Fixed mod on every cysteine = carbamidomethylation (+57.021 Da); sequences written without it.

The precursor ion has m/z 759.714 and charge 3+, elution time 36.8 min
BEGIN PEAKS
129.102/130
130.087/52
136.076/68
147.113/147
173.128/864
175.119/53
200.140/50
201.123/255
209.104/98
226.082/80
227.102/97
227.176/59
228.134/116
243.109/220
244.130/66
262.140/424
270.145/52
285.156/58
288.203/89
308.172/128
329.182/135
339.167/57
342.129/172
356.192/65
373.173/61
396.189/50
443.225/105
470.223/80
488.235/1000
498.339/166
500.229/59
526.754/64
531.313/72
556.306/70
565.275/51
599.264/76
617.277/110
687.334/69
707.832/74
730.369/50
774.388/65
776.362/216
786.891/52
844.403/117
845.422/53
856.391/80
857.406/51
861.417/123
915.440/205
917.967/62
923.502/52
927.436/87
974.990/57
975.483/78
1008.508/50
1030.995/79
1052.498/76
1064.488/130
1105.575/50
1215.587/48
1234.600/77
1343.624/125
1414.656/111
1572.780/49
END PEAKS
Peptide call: SLQNLGIHAGAYHANLEPEDK
Assignment confidence: 99%
Elemental formula: C99H153N29O33; Theoretical neutral mass: 2276.1186 Da; Bond coverage: 15 of 20; From protein: ATP-dependent DNA helicase Q1 (RECQL, P46063); Residues whose order the peaks leave open: S1-L2, G6-I7, G10-Y12, P18-E19
Peak identities:
BEGIN PEAKS
129.102/130 <y1-H2O>
130.087/52 <y1-NH3>
136.076/68 <imm Y>
147.113/147 <y1>
173.128/864 <a2>
175.119/53 <?>
200.140/50 <internal-NL-CO>
201.123/255 <b2>
209.104/98 <internal-HA>
226.082/80 <?>
227.102/97 <internal-EP>
227.176/59 <?>
228.134/116 <internal-NL>
243.109/220 <internal-QN>
244.130/66 <y2-H2O>
262.140/424 <y2>
270.145/52 <?>
285.156/58 <internal-NLG>
288.203/89 <?>
308.172/128 <internal-GIH>
329.182/135 <b3>
339.167/57 <?>
342.129/172 <internal-PED>
356.192/65 <internal-LQN>
373.173/61 <y3-H2O>
396.189/50 <?>
443.225/105 <b4>
470.223/80 <y4-H2O>
488.235/1000 <y4>
498.339/166 <?>
500.229/59 <?>
526.754/64 <y9++>
531.313/72 <?>
556.306/70 <b5>
565.275/51 <?>
599.264/76 <y5-H2O>
617.277/110 <y5>
687.334/69 <?>
707.832/74 <y13++>
730.369/50 <?>
774.388/65 <b15++>
776.362/216 <y14++>
786.891/52 <?>
844.403/117 <y7>
845.422/53 <?>
856.391/80 <?>
857.406/51 <?>
861.417/123 <y16++>
915.440/205 <y8>
917.967/62 <?>
923.502/52 <?>
927.436/87 <?>
974.990/57 <?>
975.483/78 <?>
1008.508/50 <b19++>
1030.995/79 <?>
1052.498/76 <y9>
1064.488/130 <?>
1105.575/50 <?>
1215.587/48 <?>
1234.600/77 <?>
1343.624/125 <y12>
1414.656/111 <y13>
1572.780/49 <?>
END PEAKS

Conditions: The sample was sourced from Homo sapiens. Recorded for this sample: clinical group: histologically normal; time: adult; material: monocytes; extract: basic reversed-phase peptide fractionation; method: basic reversed-phase fractionation, LTQ Orbitrap Elite; fraction: 14. Tandem mass spectra were obtained by HCD.